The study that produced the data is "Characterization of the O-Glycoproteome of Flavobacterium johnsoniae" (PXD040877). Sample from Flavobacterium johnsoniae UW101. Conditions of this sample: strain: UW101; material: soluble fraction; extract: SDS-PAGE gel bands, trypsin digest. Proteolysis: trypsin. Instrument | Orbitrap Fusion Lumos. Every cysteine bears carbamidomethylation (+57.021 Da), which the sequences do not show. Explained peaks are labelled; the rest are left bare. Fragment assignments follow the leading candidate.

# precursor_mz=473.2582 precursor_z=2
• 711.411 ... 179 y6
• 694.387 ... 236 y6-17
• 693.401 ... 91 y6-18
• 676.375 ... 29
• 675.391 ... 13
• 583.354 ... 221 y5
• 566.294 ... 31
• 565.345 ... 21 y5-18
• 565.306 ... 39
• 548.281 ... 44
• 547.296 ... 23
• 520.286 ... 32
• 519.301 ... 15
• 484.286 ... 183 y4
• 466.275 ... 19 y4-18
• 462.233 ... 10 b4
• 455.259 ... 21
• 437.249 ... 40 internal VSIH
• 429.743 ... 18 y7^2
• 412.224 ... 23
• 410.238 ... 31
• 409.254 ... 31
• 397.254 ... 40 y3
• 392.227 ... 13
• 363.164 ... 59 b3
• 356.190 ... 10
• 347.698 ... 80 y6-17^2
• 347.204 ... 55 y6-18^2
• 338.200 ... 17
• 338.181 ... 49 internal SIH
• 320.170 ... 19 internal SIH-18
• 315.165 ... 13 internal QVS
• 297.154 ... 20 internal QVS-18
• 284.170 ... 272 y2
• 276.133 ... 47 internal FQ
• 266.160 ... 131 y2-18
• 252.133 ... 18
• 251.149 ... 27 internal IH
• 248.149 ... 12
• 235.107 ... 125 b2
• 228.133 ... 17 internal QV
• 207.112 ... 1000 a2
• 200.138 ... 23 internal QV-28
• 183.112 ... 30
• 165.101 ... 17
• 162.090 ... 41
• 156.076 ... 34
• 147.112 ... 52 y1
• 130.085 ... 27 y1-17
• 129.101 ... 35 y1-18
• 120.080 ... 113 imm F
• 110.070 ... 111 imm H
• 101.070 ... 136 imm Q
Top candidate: SFQVSIHK, firm, 99%
Elemental formula: C43H68N12O12
Calculated monoisotopic mass: 944.5080 Da
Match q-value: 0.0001
Organism: Flavobacterium johnsoniae
Precursor neutral mass: 944.502 Da